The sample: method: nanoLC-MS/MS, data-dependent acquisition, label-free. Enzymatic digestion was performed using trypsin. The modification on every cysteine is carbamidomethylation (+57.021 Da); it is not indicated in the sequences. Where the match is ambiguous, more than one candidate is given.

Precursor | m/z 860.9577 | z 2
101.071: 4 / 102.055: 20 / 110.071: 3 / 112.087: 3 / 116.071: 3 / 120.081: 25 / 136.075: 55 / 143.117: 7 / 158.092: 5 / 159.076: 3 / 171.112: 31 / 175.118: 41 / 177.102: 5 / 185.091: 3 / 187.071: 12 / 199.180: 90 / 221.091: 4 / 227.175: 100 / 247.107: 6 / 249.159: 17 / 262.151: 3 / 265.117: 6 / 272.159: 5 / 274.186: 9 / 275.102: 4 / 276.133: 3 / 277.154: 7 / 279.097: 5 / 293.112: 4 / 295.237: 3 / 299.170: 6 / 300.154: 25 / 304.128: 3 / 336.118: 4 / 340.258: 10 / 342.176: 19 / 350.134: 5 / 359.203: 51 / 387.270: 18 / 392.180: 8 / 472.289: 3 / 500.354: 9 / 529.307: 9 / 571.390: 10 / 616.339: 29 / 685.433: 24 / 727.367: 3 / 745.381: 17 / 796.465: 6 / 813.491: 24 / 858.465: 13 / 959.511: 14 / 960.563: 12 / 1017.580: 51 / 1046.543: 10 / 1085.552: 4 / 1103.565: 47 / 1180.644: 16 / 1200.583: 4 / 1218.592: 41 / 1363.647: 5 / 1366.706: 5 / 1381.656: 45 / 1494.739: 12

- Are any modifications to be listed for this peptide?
  Yes, modified as follows: deamidation on Q10.

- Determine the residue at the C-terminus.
  R, that is, arginine.

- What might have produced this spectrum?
  LLIYDGSTLQ[Deamidated]SGIPSR (firm, 99%)

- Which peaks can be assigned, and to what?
  227.18	b2+
199.18	a2+
136.08	Imm-Y
359.20	y3+
1103.57	y11+
1381.66	y13+
175.12	y1+
1218.59	y12+
171.11	internal GI
616.34	y6+
342.18	y3-NH3+
249.16	internal IY-CO
745.38	y7+
959.51	y9+
858.47	y8+
1494.74	y14+
1046.54	y10+
340.26	b3+
529.31	y5+
392.18	internal IYD
277.15	internal IY
143.12	internal GI-CO
279.10	internal YD
1363.65	y13-H2O+
158.09	y1-NH3+
1085.55	y11-H2O+
336.12	internal YDG
1200.58	y12-H2O+
727.37	y7-H2O+
112.09	Imm-R-NH3
472.29	y4+
262.15	y2+
185.09	internal PS

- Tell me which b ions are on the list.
  b2 and b3.

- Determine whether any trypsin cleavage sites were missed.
  None present.